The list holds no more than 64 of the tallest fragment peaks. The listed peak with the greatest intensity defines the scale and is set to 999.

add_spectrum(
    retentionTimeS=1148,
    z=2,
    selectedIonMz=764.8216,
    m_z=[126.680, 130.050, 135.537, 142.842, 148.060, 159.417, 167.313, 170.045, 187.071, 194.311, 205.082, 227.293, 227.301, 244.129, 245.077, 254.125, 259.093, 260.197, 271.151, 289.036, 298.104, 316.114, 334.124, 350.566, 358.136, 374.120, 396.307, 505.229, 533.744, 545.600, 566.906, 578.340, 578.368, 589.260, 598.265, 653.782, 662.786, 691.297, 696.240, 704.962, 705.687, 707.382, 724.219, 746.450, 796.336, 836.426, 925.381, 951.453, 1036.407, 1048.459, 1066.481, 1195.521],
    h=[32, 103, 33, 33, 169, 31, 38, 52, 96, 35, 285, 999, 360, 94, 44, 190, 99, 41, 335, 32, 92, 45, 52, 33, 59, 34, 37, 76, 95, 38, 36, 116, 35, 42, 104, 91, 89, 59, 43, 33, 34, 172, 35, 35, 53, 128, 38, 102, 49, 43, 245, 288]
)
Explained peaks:
y1+: 148.060
y2+: 205.082
y3+: 334.124
b2+: 271.151
b5+: 578.340
b6+: 707.382
b7+: 836.426
b8+: 951.453
b9+: 1066.481
b9++: 533.744
b10+: 1195.521
b10++: 598.265
b11++: 662.786
b12++: 691.297
y1-H2O+: 130.050
y2-H2O+: 187.071
y3-H2O+: 316.114
b2-NH3+: 254.125
b10-H2O++: 589.260
b11-H2O++: 653.782
int ED: 245.077
int EE: 259.093
int EED: 374.120
Suggested sequence: NRPPLEEDDEEGE
Posterior probability: 99%
Lower-ranked matches: n/a
PTMs: none
Elemental formula: C61H93N17O29
Bond coverage: 9 of 12
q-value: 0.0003
From protein: Integrin alpha-IIb (ITGA2B, P08514)
Location: 1027-1039
Stretches of unproven order: N1-R2, P3-L5

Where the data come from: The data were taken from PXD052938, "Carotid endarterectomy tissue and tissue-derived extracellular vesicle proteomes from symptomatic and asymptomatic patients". This one is from Homo sapiens. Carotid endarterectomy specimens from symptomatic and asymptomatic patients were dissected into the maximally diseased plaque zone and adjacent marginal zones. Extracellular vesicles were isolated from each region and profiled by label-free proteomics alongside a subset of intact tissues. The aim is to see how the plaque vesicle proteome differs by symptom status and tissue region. Digest: trypsin. Mass spectrometer Orbitrap Exploris 480, fragmentation HCD.